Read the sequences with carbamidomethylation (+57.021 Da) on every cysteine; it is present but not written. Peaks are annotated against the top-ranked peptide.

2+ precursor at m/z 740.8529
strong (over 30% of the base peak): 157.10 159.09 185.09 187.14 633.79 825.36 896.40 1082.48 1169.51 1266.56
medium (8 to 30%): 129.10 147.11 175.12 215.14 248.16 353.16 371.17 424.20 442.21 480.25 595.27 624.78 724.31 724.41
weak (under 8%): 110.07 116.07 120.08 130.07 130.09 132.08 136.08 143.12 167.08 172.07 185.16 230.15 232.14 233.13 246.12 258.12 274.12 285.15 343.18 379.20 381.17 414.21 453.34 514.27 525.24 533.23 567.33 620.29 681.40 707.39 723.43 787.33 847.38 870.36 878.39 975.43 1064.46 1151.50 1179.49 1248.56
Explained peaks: 129.10 y1-H2O, 130.09 y1-NH3, 147.11 y1, 157.10 int(PS-CO), 159.09 imm(W), 167.08 int(PS-H2O), 185.09 int(PS), 187.14 a2, 215.14 b2, 230.15 y2-H2O, 246.12 int(SW-CO), 248.16 y2, 258.12 int(WA), 274.12 int(SW), 353.16 int(PSW-H2O), 371.17 int(PSW), 379.20 y3, 442.21 int(PSWA), 480.25 y4, 533.23 y9-NH3²⁺, 595.27 y5, 624.78 y11-H2O²⁺, 633.79 y11²⁺, 724.31 y6, 825.36 y7, 878.39 y8-H2O, 896.40 y8, 1064.46 y9-H2O, 1082.48 y9, 1151.50 y10-H2O, 1169.51 y10, 1248.56 y11-H2O, 1266.56 y11
First choice: TLPSWATEDTMTK
P(correct): 0.99
PTMs: none
Elemental formula: C64H101N15O23S
Monoisotopic mass: 1479.6915 Da
Intensity explained: 80%
Source protein: Prostatic acid phosphatase (ACP3, P15309)
Location: 222-234

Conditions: Organism: Homo sapiens. These are HCD spectra.